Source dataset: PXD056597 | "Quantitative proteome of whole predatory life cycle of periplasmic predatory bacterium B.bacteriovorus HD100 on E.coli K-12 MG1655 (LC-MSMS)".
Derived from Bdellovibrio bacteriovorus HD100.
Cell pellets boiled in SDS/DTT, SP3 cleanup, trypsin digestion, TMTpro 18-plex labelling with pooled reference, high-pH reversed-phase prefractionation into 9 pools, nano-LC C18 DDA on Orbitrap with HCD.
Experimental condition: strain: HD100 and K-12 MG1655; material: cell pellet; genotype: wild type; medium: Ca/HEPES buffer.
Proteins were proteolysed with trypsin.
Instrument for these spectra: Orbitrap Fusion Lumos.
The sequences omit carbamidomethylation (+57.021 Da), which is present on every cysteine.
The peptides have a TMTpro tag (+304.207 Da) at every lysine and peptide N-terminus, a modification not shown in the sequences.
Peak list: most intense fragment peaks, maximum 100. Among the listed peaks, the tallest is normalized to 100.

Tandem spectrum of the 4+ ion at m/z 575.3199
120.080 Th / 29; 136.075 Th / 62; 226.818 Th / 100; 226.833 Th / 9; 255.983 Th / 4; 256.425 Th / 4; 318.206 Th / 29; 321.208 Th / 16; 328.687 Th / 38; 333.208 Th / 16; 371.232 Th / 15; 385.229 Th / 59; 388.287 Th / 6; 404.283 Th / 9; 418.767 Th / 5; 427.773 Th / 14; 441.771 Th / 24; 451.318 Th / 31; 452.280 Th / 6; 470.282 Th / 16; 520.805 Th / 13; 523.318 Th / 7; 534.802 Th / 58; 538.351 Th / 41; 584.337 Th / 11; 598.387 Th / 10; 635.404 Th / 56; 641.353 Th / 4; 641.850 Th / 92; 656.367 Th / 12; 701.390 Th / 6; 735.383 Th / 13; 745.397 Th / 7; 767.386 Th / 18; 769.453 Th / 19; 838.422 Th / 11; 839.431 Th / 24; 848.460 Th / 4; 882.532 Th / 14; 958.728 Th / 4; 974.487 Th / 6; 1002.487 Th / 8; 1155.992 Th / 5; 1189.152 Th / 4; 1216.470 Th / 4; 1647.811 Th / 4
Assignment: VHDLIGEVDFAYPSK 0.99
Modifications: only the fixed ones
Formula: C94[13C]14H166N20[15N]4O30
Monoisotopic mass: 2297.2553 Da
Precursor error: -2.1 ppm
Share of listed intensity explained: 63%
Cleavages seen: 11 of 14
Organism: Bdellovibrio bacteriovorus
Ions assigned: 451.318 -> y1, 538.351 -> y2, 635.404 -> y3, 318.206 -> y3^2, 404.283 -> b1, 656.367 -> b3, 328.687 -> b3^2, 769.453 -> b4, 385.229 -> b4^2, 882.532 -> b5, 441.771 -> b5^2, 470.282 -> b6^2, 534.802 -> b7^2, 584.337 -> b8^2, 641.850 -> b9^2, 120.080 -> immonium F, 136.075 -> immonium Y